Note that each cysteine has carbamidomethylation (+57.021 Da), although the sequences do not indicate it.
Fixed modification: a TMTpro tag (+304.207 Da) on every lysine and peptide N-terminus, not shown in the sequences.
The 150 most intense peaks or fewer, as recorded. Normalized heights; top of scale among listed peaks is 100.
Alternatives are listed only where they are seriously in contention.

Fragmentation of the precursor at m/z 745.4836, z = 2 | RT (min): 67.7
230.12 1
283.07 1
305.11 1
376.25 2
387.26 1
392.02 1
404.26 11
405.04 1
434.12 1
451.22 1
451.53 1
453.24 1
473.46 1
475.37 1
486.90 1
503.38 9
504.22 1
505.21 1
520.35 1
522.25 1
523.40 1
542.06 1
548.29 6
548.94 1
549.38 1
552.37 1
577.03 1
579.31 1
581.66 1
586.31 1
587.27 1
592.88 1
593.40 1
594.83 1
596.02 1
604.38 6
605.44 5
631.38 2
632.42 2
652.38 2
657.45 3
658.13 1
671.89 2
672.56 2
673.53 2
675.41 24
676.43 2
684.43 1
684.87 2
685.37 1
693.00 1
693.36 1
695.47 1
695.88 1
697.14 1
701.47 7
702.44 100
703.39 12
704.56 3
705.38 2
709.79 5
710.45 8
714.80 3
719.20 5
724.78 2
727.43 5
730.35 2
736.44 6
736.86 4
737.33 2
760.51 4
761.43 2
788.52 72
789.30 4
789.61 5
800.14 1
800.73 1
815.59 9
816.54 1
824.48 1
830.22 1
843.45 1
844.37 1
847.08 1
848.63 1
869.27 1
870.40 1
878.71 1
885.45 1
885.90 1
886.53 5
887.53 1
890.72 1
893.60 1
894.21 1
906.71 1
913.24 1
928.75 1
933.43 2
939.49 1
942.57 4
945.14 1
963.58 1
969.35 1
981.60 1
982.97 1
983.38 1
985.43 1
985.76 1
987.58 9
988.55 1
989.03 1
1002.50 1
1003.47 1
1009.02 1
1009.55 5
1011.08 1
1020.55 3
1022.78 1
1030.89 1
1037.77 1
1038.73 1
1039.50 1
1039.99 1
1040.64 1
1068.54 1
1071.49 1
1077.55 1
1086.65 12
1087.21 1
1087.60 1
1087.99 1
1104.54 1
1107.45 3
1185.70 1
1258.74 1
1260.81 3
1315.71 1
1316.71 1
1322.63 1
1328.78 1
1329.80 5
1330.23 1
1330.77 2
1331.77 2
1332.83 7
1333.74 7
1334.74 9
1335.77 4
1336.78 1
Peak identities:
548.29 y2
702.44 y4
815.59 y5
886.53 y6
987.58 y7
1086.65 y8
404.26 b1
503.38 b2
604.38 b3
675.41 b4
788.52 b5
942.57 b7
657.45 b4-H2O
760.51 a5
736.44 parent-H2O 2+
504.22 b2 isotope
676.43 b4 isotope
703.39 y4 isotope
816.54 y5 isotope
887.53 y6 isotope
988.55 y7 isotope
Sequence: VVTAIPGPK
Confidence in the match: 99%
Other possibilities: none
Modifications: only the fixed ones; Formula: C57[13C]14H122N12[15N]4O17; Calculated monoisotopic mass: 1488.9525 Da; Error: +0.1 ppm; Matched intensity: 60%; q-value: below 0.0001; Measured neutral mass: 1488.953 Da

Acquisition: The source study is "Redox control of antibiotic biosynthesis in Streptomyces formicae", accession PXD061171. The analysed material came from Streptomyces formicae. Experimental condition: material: whole-cell biomass; medium: SFM agar; time: 5 days growth. The digestion used trypsin. The instrument was Orbitrap Eclipse, and the fragmentation method was CID. Expect fragment mass errors of up to 0.5 m/z.